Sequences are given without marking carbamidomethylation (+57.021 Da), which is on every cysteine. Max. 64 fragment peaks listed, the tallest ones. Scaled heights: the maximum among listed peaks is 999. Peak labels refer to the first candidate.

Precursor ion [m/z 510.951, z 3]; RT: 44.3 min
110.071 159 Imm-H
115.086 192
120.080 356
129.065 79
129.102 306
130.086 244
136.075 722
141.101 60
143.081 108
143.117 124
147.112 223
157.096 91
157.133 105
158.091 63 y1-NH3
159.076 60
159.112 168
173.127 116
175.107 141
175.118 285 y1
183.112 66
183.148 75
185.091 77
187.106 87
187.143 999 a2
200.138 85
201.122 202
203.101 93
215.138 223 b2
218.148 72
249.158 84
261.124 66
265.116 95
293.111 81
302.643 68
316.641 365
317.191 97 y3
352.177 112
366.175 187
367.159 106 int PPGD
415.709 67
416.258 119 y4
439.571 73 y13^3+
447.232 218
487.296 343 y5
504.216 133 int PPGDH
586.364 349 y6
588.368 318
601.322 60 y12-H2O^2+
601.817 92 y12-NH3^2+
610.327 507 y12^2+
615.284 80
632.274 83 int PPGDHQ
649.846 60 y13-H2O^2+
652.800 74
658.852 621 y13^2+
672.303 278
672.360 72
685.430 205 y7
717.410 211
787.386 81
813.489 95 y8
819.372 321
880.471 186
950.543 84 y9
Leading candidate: TLPPGDHQVVAVAAR (confident)
Calculated monoisotopic mass: 1529.8314 Da
Intensity explained: 41%
Bonds covered: 10 of 14
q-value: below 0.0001
Protein match: Trans-1,2-dihydrobenzene-1,2-diol dehydrogenase (LOC115580858, A0A671VNL1)
Organism: Sparus aurata
Order not fixed by the main ion series: T1-L2, P4-D6

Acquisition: The biological material was derived from Sparus aurata. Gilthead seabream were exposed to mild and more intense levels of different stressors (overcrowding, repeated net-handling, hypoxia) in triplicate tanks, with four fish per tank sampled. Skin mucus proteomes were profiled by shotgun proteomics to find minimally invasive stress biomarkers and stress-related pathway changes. Sample details: material: skin mucus; treatment: hypoxia. Protease: trypsin. These spectra were measured on Q Exactive.